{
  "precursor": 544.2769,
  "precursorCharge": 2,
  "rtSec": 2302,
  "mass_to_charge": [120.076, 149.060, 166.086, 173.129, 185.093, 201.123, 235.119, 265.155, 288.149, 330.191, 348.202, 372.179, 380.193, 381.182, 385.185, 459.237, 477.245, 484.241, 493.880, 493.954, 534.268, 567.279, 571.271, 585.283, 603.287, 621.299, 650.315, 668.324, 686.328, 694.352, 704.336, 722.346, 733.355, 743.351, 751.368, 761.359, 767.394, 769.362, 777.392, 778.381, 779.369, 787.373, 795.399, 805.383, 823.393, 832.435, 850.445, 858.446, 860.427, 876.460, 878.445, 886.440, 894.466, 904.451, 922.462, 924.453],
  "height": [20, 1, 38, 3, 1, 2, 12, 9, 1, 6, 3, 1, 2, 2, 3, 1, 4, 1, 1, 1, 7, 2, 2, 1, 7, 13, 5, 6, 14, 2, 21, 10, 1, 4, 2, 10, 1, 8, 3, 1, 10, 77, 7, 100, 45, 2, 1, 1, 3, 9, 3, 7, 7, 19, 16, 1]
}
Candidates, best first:
#1 HPIEGSTTVF (99%)
Mods: none | Calculated monoisotopic mass: 1086.5346 Da | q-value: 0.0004 | Protein match: Fatty acid synthase (FASN, P49327) | Residues: 2248-2257 | Species: Homo sapiens
Explained peaks:
ion	m/z
b8-H2O	805.383
b8	823.393
y1	166.086
b7-H2O	704.336
b9-H2O	904.451
b9	922.462
b6	621.299
b2	235.119
b7	722.346
y2	265.155
a9	894.466
b6-H2O	603.287
a8	795.399
b5	534.268
b3-H2O	330.191
b4	477.245
b3	348.202
int. TV-CO	173.129
int. TV	201.123
a7	694.352
int. PIEGST	585.283
int. PIEGS	484.241
b4-H2O	459.237

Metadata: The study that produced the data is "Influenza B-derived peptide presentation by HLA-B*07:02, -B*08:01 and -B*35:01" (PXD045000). Organism of origin: Homo sapiens. Sample conditions: strain: C1R.B*35:01; material: B-lymphoblastoid cells; genotype: transfected with HLA-B*35:01; treatment: uninfected; extract: HLA class I peptides immunopurified with W6/32 antibody; fraction: pool 6. Enzyme field: none; sample not digested. MS/MS acquired on Q Exactive.